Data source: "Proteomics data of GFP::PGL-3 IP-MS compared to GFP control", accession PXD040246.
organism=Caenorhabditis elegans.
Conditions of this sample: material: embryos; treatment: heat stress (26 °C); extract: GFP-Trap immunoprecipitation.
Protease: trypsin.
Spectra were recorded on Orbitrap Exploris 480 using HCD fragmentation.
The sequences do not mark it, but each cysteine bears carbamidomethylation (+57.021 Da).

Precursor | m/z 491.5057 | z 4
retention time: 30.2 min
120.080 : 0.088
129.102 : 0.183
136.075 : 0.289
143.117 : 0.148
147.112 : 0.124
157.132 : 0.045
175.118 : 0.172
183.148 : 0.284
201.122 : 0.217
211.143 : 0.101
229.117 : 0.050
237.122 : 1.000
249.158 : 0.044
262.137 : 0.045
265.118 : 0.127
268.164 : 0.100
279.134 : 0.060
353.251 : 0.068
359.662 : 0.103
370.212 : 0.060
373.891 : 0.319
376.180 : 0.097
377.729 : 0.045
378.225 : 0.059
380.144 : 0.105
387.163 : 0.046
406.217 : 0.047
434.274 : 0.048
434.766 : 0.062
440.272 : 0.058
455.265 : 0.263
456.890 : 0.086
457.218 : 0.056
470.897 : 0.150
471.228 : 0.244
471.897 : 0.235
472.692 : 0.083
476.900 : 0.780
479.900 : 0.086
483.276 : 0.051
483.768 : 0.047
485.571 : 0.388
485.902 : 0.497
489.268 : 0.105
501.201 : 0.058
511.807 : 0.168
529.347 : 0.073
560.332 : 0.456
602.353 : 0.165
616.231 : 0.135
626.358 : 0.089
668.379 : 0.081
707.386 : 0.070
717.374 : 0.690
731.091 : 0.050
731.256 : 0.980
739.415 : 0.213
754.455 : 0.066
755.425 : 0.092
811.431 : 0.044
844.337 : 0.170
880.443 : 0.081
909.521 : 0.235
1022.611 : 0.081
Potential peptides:
1. RDDNDDIPLGIAEVHKR	0.99
Precursor mass error: +0.9 ppm
Matched intensity: 32%
Fragment annotation:
120.080 : 0.088 [n/a]
129.102 : 0.183 [n/a]
136.075 : 0.289 [n/a]
143.117 : 0.148 [n/a]
147.112 : 0.124 [n/a]
157.132 : 0.045 [n/a]
175.118 : 0.172 [y1]
183.148 : 0.284 [n/a]
201.122 : 0.217 [n/a]
211.143 : 0.101 [n/a]
229.117 : 0.050 [n/a]
237.122 : 1.000 [n/a]
249.158 : 0.044 [n/a]
262.137 : 0.045 [n/a]
265.118 : 0.127 [n/a]
268.164 : 0.100 [int(PLG)]
279.134 : 0.060 [n/a]
353.251 : 0.068 [n/a]
359.662 : 0.103 [n/a]
370.212 : 0.060 [y6++]
373.891 : 0.319 [y10+++]
376.180 : 0.097 [n/a]
377.729 : 0.045 [n/a]
378.225 : 0.059 [n/a]
380.144 : 0.105 [n/a]
387.163 : 0.046 [b3]
406.217 : 0.047 [n/a]
434.274 : 0.048 [n/a]
434.766 : 0.062 [n/a]
440.272 : 0.058 [y3]
455.265 : 0.263 [y8++]
456.890 : 0.086 [n/a]
457.218 : 0.056 [n/a]
470.897 : 0.150 [n/a]
471.228 : 0.244 [n/a]
471.897 : 0.235 [n/a]
472.692 : 0.083 [n/a]
476.900 : 0.780 [n/a]
479.900 : 0.086 [n/a]
483.276 : 0.051 [n/a]
483.768 : 0.047 [n/a]
485.571 : 0.388 [n/a]
485.902 : 0.497 [n/a]
489.268 : 0.105 [n/a]
501.201 : 0.058 [b4]
511.807 : 0.168 [y9++]
529.347 : 0.073 [n/a]
560.332 : 0.456 [y10++]
602.353 : 0.165 [n/a]
616.231 : 0.135 [b5]
626.358 : 0.089 [n/a]
668.379 : 0.081 [y5]
707.386 : 0.070 [n/a]
717.374 : 0.690 [n/a]
731.091 : 0.050 [n/a]
731.256 : 0.980 [b6]
739.415 : 0.213 [y6]
754.455 : 0.066 [n/a]
755.425 : 0.092 [n/a]
811.431 : 0.044 [n/a]
844.337 : 0.170 [b7]
880.443 : 0.081 [n/a]
909.521 : 0.235 [y8]
1022.611 : 0.081 [y9]